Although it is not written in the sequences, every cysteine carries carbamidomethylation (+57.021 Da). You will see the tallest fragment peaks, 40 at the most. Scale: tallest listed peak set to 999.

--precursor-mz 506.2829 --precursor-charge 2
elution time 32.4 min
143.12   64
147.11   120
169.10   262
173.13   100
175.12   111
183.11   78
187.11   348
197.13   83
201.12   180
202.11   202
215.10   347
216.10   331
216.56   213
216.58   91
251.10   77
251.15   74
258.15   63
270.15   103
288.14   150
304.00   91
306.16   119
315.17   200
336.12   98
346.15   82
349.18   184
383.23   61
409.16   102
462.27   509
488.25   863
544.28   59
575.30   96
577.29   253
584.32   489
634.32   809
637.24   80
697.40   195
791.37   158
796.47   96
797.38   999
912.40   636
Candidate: TNVLPSQPR (secure)
Calculated monoisotopic mass: 1010.5509 Da
Precursor error: +0.3 ppm
Protein: DNA-directed RNA polymerase II subunit GRINL1A (POLR2M, Q17QE3)
Marked peaks:
175.12  y1
216.10  b2
315.17  b3
584.32  y5
697.40  y6
796.47  y7

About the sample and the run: Sample source (organism): Bos taurus. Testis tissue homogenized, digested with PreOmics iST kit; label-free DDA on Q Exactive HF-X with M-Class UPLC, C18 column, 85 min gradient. The sample: material: testes parenchyma. Proteins were proteolysed with trypsin. The experiment used HCD for fragmentation.